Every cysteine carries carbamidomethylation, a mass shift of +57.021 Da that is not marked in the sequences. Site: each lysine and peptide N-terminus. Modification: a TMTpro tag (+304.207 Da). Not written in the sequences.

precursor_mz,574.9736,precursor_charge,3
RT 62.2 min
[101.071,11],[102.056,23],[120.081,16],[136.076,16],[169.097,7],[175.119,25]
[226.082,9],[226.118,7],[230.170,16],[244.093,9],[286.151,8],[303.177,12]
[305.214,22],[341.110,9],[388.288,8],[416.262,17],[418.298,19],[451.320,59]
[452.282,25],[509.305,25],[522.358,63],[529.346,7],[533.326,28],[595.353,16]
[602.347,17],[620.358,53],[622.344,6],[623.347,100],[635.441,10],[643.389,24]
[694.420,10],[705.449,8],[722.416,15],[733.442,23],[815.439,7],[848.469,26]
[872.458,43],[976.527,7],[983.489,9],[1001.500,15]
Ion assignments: 623.347 -> b3, 872.458 -> y8, 175.119 -> y1, 452.282 -> b1, 509.305 -> b2, 643.389 -> y5, 102.056 -> imm(E), 305.214 -> whole tag, 416.262 -> y3, 595.353 -> a3, 120.081 -> imm(F), 722.416 -> b4, 1001.500 -> y9, 303.177 -> y2, 101.071 -> imm(Q), 694.420 -> a4, 226.082 -> int EGG-H2O, 244.093 -> int EGG, 983.489 -> y9-H2O, 286.151 -> y2-NH3, 529.346 -> y4, 815.439 -> y7
Assignment: FGNVEGGDNLLQR
ID confidence: near certain
Modifications: only the fixed ones; Molecular formula: C68[13C]7H120N20[15N]2O24; Monoisotopic mass: 1721.9021 Da; Mass error: -1.8 ppm; Share of listed intensity explained: 54%; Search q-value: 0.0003; Neutral mass: 1721.899 Da; Order taken from the database: G7-D8

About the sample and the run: The analysed material came from Arabidopsis thaliana. Conditions of this sample: material: seedlings; medium: MS solid medium. The proteins underwent trypsin digestion. These are HCD spectra acquired on Q Exactive HF.